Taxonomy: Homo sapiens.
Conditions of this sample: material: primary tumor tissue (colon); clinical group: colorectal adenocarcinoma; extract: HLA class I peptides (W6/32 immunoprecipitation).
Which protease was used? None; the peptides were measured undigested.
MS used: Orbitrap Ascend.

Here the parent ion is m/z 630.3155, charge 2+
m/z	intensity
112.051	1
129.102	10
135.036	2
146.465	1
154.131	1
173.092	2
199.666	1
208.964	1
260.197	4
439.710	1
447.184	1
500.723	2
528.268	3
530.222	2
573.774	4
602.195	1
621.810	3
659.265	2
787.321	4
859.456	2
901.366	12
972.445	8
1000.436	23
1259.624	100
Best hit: REDEEQNVKL
Probability correct: 99%
Lower-ranked matches: nothing close
PTMs: none; Elemental formula: C51H86N16O21; Error: +0.9 ppm; Backbone bonds with an ion: 6 of 9; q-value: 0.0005; Taxon: Homo sapiens
Fragment assignments:
260.197  y2
500.723  b8++
530.222  b4
621.810  precursor-NH3++
659.265  b5
787.321  b6
859.456  y7
901.366  b7
972.445  a8
1000.436  b8
1259.624  precursor